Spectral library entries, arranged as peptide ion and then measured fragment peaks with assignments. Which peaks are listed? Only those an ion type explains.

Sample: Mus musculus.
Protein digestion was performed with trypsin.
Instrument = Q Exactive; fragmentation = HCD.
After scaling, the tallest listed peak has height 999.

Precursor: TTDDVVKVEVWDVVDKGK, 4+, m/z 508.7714
> [159.091, 999] = imm(W)
> [171.149, 93] = int. VV-CO
> [175.107, 337] = a2
> [185.092, 45] = b2-H2O
> [186.123, 39] = y2-H2O
> [187.108, 204] = y2-NH3
> [189.087, 41] = int. TD-CO
> [199.144, 34] = int. VV
> [201.123, 191] = int. VE-CO
> [203.067, 35] = int. DD-CO
> [203.103, 274] = b2
> [204.134, 308] = y2
> [215.103, 191] = int. DV
> [217.082, 124] = int. TD
> [228.171, 81] = int. VK
> [229.118, 104] = int. VE
> [231.061, 41] = int. DD
> [244.130, 179] = int. DK
> [302.113, 103] = int. WD
> [314.098, 30] = int. TDD-H2O
> [314.172, 38] = int. DVV
> [314.217, 30] = y3-H2O
> [318.126, 21] = b3
> [330.129, 204] = int. DDV
> [332.109, 95] = int. TDD
> [332.229, 321] = y3
> [343.197, 26] = int. VDK
> [401.182, 27] = int. VWD
> [415.144, 23] = b4-H2O
> [429.196, 42] = int. DDVV
> [429.249, 29] = y4-H2O
> [433.157, 32] = b4
> [447.255, 268] = y4
> [456.279, 147] = int. VKVE
> [528.313, 37] = y5-H2O
> [546.324, 353] = y5
> [645.391, 122] = y6
> [760.420, 224] = y7
> [858.448, 25] = b8
> [946.498, 50] = y8
Reliability: secure, 99%

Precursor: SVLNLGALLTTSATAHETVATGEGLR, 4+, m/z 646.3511
> [158.092, 23] = y1-NH3
> [159.076, 31] = int. SA
> [159.113, 999] = a2
> [171.113, 63] = int. LG
> [175.107, 26] = int. TT-CO
> [175.119, 117] = y1
> [185.091, 57] = int. TT-H2O
> [187.072, 15] = int. GE
> [187.108, 417] = b2
> [187.144, 53] = int. LT-CO
> [197.128, 71] = int. LT-H2O
> [200.139, 108] = int. LN-CO
> [203.103, 20] = int. TT
> [209.104, 56] = int. AH
> [215.139, 32] = int. LT
> [228.134, 318] = int. LN
> [242.114, 62] = int. TSA-H2O
> [242.149, 120] = int. LGA
> [249.099, 16] = int. HE-H2O
> [260.124, 23] = int. TSA
> [267.109, 87] = int. HE
> [282.182, 24] = b3-H2O
> [285.156, 32] = int. NLG
> [300.191, 83] = b3
> [310.149, 21] = int. TAH
> [328.195, 16] = y3-NH3
> [341.218, 28] = int. LNL
> [345.224, 221] = y3
> [355.235, 30] = int. LGAL
> [356.193, 84] = int. NLGA
> [361.170, 18] = int. TTSA
> [396.226, 27] = b4-H2O
> [397.211, 18] = b4-NH3
> [414.234, 24] = b4
> [452.248, 92] = y9++
> [474.268, 70] = y4
> [510.295, 21] = b5-NH3
> [527.313, 19] = b5
> [531.287, 222] = y5
> [567.320, 16] = b6-NH3
> [585.301, 66] = y11++
> [632.336, 185] = y6
> [637.367, 25] = b7-H2O
> [638.352, 96] = b7-NH3
> [655.373, 29] = b7
> [671.341, 72] = y13++
> [703.372, 230] = y7
> [706.863, 33] = y14++
> [741.366, 23] = y15-H2O++
> [750.379, 68] = y15++
> [750.881, 74] = y15++ M+1
> [768.460, 22] = b8
> [800.902, 28] = y16++
> [802.443, 85] = y8
> [851.424, 57] = y17++
> [898.965, 19] = y18-H2O++
> [899.460, 62] = y18-NH3++
> [903.490, 260] = y9
> [1014.521, 19] = y10-H2O
> [1032.531, 229] = y10
> [1151.590, 17] = y11-H2O
> [1169.597, 182] = y11
> [1240.630, 77] = y12
> [1341.676, 58] = y13
Reliability: secure, 99%

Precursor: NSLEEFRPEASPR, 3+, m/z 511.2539
> [157.109, 47] = y1-H2O
> [158.092, 164] = y1-NH3
> [174.087, 821] = a2
> [175.119, 483] = y1
> [184.072, 245] = b2-H2O
> [185.056, 89] = b2-NH3
> [202.082, 501] = b2
> [207.113, 686] = y4-NH3++
> [238.119, 145] = int. ASP-H2O
> [255.145, 414] = y2-NH3
> [256.129, 112] = int. ASP
> [272.171, 169] = y2
> [297.157, 129] = b3-H2O
> [298.142, 120] = b3-NH3
> [315.168, 173] = b3
> [359.204, 99] = y3
> [372.178, 82] = int. LEE
> [430.241, 473] = y4
> [480.255, 450] = y8++
> [544.780, 259] = y9++
> [562.264, 107] = int. EEFR
> [600.297, 203] = y10-H2O++
> [609.300, 587] = y10++
> [656.335, 999] = y6
> [665.841, 256] = y11++
> [709.358, 139] = y12++
> [766.374, 50] = p++
> [795.411, 48] = y7-NH3
> [876.421, 236] = b7
> [942.482, 49] = y8-NH3
Reliability: secure, 99%

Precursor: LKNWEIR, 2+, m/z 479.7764
> [158.092, 137] = y1-NH3
> [159.092, 95] = imm(W)
> [175.119, 445] = y1
> [225.159, 43] = b2-NH3
> [242.187, 135] = b2
> [271.177, 81] = y2-NH3
> [273.134, 74] = int. NW-CO
> [288.203, 496] = y2
> [301.131, 154] = int. NW
> [356.231, 32] = b3
> [417.247, 79] = y3
> [423.236, 25] = y6++
> [430.171, 78] = int. NWE
> [603.325, 305] = y4
> [700.342, 198] = y5-NH3
> [717.367, 999] = y5
> [828.433, 24] = y6-NH3
> [845.460, 74] = y6
Reliability: secure, 99%

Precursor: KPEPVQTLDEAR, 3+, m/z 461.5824
> [158.092, 240] = y1-NH3
> [175.119, 884] = y1
> [208.145, 39] = b2-H2O
> [209.128, 50] = b2-NH3
> [226.155, 340] = b2
> [229.128, 201] = y2-NH3
> [246.156, 880] = y2
> [316.113, 34] = int. DEA
> [325.186, 50] = int. PVQ
> [337.187, 310] = b3-H2O
> [355.198, 431] = b3
> [375.199, 654] = y3
> [423.223, 103] = int. PEPV
> [426.233, 199] = int. PVQT
> [434.241, 110] = b4-H2O
> [452.250, 327] = b4
> [473.201, 36] = y4-NH3
> [490.225, 999] = y4
> [523.320, 49] = a5
> [533.306, 50] = b5-H2O
> [551.320, 632] = b5
> [603.308, 384] = y5
> [679.376, 166] = b6
> [686.346, 48] = y6-H2O
> [704.357, 525] = y6
> [762.412, 184] = b7-H2O
> [780.421, 144] = b7
> [814.401, 45] = y7-H2O
> [815.390, 131] = y7-NH3
> [1010.522, 38] = y9-H2O
Reliability: secure, 99%